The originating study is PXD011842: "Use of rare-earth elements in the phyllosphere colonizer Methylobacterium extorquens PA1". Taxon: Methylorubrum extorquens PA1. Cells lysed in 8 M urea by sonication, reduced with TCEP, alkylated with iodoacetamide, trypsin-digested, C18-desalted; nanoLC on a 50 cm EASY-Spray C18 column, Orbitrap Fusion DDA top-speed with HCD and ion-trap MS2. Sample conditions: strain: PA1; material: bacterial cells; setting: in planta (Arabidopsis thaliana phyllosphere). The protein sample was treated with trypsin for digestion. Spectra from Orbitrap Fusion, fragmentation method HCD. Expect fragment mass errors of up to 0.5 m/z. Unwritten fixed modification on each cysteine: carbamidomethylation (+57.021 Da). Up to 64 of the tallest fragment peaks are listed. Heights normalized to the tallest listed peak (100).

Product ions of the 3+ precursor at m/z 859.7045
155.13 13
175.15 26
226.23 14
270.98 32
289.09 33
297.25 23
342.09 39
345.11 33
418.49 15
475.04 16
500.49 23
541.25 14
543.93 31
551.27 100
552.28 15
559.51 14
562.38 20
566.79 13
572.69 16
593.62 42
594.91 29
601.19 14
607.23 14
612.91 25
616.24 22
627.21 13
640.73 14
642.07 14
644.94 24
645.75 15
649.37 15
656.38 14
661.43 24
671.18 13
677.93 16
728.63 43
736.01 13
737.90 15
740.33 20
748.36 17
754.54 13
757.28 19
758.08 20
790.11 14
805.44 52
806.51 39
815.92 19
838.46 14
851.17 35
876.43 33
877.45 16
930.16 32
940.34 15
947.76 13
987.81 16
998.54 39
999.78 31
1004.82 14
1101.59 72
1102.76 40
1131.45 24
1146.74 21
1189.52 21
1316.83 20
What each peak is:
y13²⁺ 551.27
y13 1101.59
y9 805.44
y13+i 1102.76
b20²⁺ 851.17
y10 876.43
b3 289.09
y14²⁺ 594.91
y7 661.43
b6 562.38
b19²⁺ 815.92
y8 748.36
y10+i 877.45
b24²⁺ 987.81
Interpretation: [Carbamyl]-SGTADSTGPNDAGSGASPGAAGSGPTSGDK
Chance of being right: 35%